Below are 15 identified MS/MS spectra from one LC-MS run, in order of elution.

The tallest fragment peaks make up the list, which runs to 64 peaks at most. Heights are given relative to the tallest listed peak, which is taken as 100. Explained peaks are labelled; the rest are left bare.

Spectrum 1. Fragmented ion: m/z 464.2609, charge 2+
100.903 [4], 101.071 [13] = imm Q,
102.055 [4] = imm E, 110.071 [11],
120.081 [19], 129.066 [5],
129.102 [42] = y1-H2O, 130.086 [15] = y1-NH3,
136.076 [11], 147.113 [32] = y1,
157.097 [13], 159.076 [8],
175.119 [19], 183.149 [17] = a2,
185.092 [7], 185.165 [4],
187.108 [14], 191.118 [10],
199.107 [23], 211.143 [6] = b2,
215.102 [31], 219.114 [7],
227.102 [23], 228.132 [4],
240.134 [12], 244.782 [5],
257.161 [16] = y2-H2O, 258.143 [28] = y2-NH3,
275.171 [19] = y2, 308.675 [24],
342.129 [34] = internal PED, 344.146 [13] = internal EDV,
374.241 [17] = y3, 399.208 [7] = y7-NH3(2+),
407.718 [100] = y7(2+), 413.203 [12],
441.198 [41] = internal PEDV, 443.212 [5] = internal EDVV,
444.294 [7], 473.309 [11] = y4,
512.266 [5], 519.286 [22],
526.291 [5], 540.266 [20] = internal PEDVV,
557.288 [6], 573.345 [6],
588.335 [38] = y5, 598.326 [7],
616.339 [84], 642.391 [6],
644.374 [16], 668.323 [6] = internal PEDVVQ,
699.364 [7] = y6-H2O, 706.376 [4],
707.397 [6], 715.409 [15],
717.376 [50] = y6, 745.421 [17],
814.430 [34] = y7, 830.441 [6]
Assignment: LPEDVVQK 0.99

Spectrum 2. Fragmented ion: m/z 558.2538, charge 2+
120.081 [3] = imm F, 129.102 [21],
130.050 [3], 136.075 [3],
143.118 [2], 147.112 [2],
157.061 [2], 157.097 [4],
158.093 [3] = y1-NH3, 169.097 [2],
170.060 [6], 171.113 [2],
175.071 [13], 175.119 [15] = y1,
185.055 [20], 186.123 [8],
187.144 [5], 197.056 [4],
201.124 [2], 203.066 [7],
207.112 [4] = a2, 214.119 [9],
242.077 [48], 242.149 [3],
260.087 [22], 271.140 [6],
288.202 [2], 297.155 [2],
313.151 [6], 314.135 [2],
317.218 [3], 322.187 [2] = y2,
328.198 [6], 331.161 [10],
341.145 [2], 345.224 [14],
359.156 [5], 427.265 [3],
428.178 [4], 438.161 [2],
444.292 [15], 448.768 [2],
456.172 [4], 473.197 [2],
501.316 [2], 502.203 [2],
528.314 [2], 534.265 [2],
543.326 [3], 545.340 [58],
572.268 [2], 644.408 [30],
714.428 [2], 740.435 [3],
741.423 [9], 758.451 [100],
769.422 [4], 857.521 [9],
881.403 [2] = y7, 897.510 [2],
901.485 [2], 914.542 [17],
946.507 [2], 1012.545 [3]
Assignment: SFEDVSEFR 0.90
Probable second peptide in the scan: DSGVNVTVGLR [z=2] - b2 at 203.066 | b3 at 260.087 | y2 at 288.202 | y3 at 345.224 | b4 at 359.156 | y4 at 444.292 | b5 at 473.197 | y5 at 545.340 | b6 at 572.268 | y6 at 644.408 | y7 at 758.451 | y8 at 857.521 | y9 at 914.542

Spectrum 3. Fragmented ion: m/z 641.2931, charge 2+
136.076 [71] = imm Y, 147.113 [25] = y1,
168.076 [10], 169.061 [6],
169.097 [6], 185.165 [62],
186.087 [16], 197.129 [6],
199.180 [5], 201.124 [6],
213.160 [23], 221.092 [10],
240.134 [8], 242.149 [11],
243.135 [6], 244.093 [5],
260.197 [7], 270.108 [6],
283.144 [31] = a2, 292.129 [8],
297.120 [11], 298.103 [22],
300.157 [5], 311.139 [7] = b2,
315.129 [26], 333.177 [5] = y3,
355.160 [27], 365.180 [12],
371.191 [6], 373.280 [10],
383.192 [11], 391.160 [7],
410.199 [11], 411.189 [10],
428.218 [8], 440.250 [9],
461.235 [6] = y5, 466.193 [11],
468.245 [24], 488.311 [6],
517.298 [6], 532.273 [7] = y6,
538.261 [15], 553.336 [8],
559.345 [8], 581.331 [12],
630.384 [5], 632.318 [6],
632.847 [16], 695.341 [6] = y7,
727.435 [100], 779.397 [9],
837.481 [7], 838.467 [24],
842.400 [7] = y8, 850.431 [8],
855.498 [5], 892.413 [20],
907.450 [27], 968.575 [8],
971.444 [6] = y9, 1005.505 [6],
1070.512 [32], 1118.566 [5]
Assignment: YFEFYAGAADK 0.99
Probable second peptide in the scan: QGELQPAADLLK [z=2] - b2 at 186.087 | y2 at 260.197 | b3 at 315.129 | y3 at 373.280 | y4 at 488.311 | y5 at 559.345 | y6 at 630.384 | y7 at 727.435 | y8 at 855.498 | y9 at 968.575

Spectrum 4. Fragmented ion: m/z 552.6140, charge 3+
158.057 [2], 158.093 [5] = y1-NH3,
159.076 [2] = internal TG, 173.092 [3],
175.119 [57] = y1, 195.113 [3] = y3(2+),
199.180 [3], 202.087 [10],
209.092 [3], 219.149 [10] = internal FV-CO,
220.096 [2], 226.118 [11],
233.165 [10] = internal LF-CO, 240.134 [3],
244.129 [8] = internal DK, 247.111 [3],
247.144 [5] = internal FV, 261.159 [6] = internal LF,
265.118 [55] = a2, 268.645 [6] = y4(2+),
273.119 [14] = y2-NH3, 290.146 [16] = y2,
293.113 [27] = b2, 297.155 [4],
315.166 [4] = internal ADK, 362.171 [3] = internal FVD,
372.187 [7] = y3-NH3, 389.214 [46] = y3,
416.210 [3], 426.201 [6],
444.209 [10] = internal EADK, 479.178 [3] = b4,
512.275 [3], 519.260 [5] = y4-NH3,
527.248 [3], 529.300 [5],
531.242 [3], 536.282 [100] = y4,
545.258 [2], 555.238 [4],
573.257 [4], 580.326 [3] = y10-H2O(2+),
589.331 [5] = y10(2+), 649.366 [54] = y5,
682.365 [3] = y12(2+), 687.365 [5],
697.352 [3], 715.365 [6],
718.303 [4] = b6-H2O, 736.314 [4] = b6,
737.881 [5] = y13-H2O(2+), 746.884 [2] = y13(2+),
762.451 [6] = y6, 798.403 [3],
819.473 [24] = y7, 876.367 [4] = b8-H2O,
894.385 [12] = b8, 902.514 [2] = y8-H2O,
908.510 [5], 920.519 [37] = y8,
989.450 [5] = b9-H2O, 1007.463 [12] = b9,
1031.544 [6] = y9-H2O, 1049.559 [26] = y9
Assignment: YEADKETGLLFVDR 0.99

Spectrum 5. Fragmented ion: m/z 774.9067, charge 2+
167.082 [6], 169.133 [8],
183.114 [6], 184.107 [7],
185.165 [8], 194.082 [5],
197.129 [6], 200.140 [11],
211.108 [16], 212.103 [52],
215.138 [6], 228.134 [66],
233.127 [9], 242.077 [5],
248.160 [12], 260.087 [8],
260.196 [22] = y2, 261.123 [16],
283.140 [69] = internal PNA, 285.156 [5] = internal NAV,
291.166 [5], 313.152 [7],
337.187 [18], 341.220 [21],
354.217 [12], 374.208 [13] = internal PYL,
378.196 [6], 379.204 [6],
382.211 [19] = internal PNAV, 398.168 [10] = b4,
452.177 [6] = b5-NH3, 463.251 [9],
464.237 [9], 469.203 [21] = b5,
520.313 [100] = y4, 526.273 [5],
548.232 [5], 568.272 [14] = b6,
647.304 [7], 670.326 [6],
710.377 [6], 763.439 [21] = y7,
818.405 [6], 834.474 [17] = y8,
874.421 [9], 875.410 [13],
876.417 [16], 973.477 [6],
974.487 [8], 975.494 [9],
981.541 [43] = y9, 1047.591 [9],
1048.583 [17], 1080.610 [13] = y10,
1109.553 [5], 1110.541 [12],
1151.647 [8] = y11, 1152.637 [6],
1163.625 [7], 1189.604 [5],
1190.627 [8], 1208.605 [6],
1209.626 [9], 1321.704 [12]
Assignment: ADPNAVFAGSVPYLK 0.99

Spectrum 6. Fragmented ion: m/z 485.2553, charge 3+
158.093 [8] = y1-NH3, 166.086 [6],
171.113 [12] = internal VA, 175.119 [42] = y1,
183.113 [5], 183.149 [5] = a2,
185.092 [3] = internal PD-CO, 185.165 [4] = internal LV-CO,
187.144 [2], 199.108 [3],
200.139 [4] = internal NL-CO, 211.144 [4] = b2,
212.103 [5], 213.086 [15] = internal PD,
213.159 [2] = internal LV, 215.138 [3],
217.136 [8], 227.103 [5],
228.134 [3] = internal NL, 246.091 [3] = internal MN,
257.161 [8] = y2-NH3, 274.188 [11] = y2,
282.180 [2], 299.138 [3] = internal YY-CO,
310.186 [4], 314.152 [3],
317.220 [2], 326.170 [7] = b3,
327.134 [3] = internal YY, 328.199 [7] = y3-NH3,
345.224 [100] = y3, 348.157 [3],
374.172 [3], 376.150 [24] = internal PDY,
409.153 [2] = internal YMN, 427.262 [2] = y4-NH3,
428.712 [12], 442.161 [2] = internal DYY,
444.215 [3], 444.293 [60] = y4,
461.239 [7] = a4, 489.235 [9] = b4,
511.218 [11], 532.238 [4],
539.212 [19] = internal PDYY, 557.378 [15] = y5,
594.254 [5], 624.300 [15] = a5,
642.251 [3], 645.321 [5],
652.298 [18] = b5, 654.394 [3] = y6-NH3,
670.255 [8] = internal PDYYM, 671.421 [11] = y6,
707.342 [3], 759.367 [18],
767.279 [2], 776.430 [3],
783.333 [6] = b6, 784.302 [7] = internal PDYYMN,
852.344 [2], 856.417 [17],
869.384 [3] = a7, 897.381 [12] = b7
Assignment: IPDYYMNLVAVR 0.99

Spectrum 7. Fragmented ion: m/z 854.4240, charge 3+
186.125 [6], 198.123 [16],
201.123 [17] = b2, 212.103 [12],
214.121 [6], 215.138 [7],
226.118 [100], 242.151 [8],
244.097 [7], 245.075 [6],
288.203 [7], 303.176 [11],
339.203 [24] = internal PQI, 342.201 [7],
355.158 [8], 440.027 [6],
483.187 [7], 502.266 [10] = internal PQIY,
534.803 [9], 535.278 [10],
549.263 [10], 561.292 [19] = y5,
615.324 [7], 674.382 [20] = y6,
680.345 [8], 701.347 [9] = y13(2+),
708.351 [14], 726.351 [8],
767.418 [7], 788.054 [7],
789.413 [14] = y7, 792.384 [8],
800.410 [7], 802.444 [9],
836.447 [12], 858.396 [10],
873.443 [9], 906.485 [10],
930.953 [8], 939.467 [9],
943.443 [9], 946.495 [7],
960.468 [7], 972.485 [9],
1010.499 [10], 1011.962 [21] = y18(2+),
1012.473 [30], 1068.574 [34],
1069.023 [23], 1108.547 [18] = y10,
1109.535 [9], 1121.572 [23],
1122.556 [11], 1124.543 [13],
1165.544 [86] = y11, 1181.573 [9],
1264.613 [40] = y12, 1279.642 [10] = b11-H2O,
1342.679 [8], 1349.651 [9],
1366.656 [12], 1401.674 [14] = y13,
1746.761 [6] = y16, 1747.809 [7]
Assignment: TVPQIYIDETHVGGFDDLSALDR 0.90

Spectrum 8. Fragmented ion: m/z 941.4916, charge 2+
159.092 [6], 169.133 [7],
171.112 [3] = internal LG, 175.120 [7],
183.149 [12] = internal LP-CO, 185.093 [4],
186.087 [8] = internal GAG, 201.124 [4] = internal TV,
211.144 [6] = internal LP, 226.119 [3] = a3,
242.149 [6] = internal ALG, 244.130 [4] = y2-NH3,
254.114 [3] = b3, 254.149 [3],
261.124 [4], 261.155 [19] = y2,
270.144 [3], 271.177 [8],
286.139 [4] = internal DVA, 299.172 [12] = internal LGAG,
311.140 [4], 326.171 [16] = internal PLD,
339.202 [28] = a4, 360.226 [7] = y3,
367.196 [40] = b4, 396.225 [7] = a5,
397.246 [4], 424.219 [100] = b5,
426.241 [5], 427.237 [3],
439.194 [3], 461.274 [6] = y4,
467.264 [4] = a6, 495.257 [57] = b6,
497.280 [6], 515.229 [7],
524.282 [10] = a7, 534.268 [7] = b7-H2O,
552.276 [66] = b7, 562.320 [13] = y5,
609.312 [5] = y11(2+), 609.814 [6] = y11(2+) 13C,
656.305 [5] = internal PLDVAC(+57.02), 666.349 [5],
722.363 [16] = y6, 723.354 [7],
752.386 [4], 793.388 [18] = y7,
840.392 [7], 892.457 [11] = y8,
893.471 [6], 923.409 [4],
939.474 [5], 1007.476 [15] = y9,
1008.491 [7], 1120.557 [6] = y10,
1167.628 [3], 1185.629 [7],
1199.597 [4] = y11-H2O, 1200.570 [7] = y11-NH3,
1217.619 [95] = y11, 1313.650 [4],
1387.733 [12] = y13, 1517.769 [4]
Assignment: (-17.03)-QAALGAGLPLDVAC(+57.02)TTVNK 0.99

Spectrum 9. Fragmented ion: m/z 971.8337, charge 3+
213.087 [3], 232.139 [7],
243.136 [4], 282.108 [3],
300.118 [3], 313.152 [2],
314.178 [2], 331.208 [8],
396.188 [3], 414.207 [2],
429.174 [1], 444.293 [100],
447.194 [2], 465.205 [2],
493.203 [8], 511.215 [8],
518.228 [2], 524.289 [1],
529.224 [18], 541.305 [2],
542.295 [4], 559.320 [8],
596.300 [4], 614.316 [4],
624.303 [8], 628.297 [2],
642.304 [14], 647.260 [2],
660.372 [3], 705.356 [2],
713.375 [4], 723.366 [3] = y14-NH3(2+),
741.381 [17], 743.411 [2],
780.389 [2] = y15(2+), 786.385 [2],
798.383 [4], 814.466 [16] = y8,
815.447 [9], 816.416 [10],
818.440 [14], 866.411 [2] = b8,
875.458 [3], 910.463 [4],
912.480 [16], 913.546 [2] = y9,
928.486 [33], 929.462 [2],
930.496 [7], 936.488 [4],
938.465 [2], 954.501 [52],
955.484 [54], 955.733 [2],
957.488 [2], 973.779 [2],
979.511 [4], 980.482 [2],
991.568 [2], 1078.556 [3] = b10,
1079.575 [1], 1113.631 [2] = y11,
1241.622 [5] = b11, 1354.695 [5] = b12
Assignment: VDGTQVHEIVYLPDSFAEVPPTSALTK 0.90

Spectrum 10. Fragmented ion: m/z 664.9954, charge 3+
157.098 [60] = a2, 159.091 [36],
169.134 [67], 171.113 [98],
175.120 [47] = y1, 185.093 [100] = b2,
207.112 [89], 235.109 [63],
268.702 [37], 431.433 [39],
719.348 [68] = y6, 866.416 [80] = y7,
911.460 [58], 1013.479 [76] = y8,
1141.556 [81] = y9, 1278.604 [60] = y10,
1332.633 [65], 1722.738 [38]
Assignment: SPVGQVFHQFFGENMLR 0.90

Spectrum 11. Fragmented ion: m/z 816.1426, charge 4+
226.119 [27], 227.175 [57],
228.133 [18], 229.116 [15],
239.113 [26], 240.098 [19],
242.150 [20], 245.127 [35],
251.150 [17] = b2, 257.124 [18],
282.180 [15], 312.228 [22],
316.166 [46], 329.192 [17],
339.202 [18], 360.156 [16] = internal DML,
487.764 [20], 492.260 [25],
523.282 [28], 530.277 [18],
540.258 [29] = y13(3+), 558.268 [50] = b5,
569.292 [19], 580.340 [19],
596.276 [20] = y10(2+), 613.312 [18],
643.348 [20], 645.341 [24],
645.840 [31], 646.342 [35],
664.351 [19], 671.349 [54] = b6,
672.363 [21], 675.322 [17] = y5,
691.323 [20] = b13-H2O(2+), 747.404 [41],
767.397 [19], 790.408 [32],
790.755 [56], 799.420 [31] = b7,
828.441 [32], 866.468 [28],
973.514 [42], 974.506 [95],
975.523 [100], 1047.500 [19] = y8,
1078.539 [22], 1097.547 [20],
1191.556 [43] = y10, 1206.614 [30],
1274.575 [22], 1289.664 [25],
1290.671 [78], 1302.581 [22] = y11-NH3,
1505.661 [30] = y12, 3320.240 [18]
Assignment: HLGSYIQQQTGADMLLWQGSC(+57.02)LVHDEFK 0.90

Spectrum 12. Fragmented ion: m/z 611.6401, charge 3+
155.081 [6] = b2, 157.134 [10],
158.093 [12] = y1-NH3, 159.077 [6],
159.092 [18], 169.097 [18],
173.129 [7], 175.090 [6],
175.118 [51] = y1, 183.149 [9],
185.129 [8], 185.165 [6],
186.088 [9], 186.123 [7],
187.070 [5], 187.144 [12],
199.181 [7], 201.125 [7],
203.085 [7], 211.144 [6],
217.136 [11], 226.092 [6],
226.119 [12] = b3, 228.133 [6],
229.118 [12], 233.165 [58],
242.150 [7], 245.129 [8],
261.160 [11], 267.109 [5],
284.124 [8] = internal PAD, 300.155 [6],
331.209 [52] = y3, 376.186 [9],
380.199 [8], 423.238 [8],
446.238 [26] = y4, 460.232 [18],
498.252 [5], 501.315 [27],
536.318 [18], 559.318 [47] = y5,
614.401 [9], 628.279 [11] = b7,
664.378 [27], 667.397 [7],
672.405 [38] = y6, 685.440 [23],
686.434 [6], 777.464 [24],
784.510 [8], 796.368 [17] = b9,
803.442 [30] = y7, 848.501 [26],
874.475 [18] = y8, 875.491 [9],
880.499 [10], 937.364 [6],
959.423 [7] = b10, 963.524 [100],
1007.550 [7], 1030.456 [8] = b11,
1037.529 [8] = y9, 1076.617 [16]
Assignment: GPADMVGPAYAMLLDGVR 0.99
Probable second peptide in the scan: FLDALQLFTR [z=2] - b2 at 261.160 | b3 at 376.186 | y3 at 423.238 | y4 at 536.318 | y5 at 664.378 | y6 at 777.464 | y7 at 848.501 | y8 at 963.524

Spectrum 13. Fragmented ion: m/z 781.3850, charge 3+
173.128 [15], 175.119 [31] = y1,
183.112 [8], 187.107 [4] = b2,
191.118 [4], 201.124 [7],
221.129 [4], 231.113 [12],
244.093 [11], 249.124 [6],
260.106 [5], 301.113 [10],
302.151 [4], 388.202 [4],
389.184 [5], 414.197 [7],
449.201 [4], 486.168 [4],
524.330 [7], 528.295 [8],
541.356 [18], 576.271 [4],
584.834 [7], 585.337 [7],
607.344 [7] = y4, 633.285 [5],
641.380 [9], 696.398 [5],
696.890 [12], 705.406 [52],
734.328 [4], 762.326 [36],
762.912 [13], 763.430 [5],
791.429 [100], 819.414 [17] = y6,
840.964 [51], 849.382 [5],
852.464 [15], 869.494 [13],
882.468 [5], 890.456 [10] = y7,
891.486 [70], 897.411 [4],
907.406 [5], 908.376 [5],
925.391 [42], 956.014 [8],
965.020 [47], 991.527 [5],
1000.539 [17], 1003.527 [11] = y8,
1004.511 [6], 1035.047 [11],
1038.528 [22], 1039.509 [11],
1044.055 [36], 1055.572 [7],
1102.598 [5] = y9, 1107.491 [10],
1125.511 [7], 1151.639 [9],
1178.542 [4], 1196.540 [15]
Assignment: SVADQYAADGYVVLAPDVFWR 0.90
Probable second peptide in the scan: KMQMGGEYLSAFTVGDQLLWGAAEPLRR [z=4] - b3 at 388.202 | y4 at 541.356 | b6 at 633.285 | b7 at 762.326 | y8 at 869.494 | b8 at 925.391 | y9 at 1055.572 | b10 at 1125.511 | b11 at 1196.540

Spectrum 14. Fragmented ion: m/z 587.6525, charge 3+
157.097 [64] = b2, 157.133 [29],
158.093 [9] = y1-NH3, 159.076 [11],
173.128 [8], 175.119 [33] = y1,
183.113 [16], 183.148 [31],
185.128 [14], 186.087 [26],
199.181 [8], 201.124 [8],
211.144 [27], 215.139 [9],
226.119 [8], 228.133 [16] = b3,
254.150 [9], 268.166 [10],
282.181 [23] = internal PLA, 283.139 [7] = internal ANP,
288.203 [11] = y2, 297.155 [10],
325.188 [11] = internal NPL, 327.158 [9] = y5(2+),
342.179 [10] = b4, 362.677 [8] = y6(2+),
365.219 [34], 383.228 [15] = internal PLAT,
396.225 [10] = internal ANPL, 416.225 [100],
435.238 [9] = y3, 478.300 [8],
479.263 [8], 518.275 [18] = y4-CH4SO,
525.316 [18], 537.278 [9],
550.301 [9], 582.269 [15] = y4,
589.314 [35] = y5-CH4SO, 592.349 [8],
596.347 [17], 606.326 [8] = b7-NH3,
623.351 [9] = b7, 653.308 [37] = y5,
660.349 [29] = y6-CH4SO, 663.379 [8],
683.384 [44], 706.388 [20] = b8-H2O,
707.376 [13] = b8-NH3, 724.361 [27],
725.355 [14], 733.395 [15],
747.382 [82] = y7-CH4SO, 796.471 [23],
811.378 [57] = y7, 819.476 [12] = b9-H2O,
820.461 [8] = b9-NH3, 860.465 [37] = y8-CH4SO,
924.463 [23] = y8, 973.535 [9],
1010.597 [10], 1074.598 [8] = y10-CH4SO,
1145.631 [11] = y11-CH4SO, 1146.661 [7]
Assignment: GVANPLATILSAAM(+15.99)M(+15.99)LR 0.99

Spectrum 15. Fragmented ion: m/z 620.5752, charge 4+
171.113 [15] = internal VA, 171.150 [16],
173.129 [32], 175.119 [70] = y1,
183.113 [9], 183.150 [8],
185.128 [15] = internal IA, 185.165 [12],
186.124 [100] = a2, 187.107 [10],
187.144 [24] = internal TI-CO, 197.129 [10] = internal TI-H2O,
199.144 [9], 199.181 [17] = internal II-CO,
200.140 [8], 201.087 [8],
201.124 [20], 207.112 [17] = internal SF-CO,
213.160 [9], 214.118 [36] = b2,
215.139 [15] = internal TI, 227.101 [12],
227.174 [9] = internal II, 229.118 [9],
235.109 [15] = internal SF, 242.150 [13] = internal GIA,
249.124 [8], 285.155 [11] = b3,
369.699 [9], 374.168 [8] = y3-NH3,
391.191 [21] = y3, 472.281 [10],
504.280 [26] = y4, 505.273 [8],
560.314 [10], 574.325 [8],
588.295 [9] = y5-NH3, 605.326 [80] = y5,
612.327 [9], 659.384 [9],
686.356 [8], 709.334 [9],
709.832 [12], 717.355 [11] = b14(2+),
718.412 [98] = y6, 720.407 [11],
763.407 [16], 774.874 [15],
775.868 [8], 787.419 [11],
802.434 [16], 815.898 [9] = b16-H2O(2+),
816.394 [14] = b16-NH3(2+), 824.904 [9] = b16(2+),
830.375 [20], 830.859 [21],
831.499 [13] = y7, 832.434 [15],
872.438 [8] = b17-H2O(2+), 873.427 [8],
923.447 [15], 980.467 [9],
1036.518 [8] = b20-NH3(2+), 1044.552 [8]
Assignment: NVADGIAHVHASFNNTIITITDR 0.90

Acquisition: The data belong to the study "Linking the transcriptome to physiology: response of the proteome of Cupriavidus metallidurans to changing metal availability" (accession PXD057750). Sample species: Cupriavidus metallidurans CH34. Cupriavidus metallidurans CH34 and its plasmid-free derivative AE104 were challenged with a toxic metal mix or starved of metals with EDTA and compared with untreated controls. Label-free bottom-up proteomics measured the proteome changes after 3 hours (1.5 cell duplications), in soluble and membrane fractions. The sample: medium: Tris-buffered mineral salt medium with sodium gluconate. Cleaved with trypsin. Mass spectrometer Orbitrap Exploris 480, fragmentation HCD.